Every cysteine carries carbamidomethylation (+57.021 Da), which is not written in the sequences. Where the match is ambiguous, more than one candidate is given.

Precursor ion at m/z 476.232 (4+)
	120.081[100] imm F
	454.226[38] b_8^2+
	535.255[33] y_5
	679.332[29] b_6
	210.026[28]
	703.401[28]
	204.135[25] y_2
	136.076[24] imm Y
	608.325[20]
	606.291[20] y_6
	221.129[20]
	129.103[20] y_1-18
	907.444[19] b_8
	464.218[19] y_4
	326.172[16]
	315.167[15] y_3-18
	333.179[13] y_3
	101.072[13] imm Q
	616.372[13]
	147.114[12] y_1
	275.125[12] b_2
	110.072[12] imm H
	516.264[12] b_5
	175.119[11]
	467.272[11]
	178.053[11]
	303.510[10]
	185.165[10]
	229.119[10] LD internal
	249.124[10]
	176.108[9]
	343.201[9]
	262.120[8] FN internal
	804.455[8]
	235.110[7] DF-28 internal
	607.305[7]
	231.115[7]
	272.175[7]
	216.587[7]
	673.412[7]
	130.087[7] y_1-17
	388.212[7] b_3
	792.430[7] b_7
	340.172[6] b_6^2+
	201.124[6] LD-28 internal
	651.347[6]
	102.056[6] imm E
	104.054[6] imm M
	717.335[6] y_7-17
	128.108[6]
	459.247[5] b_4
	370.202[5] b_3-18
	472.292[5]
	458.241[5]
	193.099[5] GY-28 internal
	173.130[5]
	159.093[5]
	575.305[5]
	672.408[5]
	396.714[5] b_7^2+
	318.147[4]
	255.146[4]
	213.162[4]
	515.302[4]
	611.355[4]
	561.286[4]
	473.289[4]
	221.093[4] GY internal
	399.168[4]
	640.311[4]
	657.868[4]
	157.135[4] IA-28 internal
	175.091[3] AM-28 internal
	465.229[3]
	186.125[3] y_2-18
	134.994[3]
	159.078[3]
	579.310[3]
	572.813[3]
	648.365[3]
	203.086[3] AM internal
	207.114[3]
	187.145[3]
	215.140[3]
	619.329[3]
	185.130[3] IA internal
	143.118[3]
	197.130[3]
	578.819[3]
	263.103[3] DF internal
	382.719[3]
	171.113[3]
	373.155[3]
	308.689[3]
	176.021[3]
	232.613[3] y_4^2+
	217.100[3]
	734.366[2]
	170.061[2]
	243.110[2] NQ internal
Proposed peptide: HHIAGYLDFNQAAMEGK (confidence 99%)
Mods: none
Molecular formula: C84H124N24O25S
Calculated monoisotopic mass: 1900.8890 Da
Bond coverage: 13 of 16
Stretches of unproven order: F9-Q11

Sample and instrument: Material from Cohnella sp. was analysed. Sample details: strain: 56 VKM B-36720; genome: JAZDQE000000000; material: culture supernatant (secretome); extract: in-gel tryptic digest. The peptides come from proteins digested with trypsin. The instrument was Q Exactive HF, and the fragmentation method was HCD.